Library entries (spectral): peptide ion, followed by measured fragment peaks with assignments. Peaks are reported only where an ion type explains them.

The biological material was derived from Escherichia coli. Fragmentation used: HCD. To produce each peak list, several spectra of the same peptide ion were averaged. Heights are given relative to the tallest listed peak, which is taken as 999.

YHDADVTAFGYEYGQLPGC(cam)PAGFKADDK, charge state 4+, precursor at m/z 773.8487
262.1394  547 <y2>; 301.1291  181 <b2>; 349.1502  558 <int YGQ>; 448.2037  173 <y4>; 576.2984  99 <y5>;
602.2191  198 <b5>; 631.7942  882 <y12²⁺>; 688.3366  209 <y13²⁺>; 701.2868  211 <b6>; 780.3847  170 <y7>;
780.8728  172 <y15²⁺>; 784.3250  224 <b7-H2O>; 855.3615  213 <b8-H2O>; 862.4066  149 <y16²⁺>; 873.3709  457 <b8>;
948.4776  662 <y9>; 1020.4368  205 <b9>; 1077.4631  419 <b10>; 1165.5240  119 <y11>; 1262.5826  999 <y12>
Confidence in the match: very strong, 99%

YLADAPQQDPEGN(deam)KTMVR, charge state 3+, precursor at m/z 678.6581
175.1191  304 <y1>; 226.1186  359 <int PQ>; 244.0927  167 <int QD>; 249.1599  971 <a2>; 258.1089  69 <int ADA>;
277.1545  388 <b2>; 300.1564  88 <int LAD>; 354.1787  128 <int PQQ>; 371.1945  78 <int LADA>; 463.2194  77 <b4>;
506.2740  116 <y4>; 516.7618  247 <y9²⁺>; 634.3738  152 <y5>; 638.3080  81 <y11²⁺>; 693.8273  110 <y12-NH3²⁺>;
750.8591  989 <y13²⁺>; 786.3770  304 <y14²⁺>; 806.4207  148 <y7>; 843.8943  110 <y15²⁺>; 879.4103  289 <y16²⁺>;
1032.5142  999 <y9>; 1147.5432  224 <y10>; 1258.5861  69 <y11-NH3>; 1275.6053  170 <y11>
Confidence in the match: very strong, 99%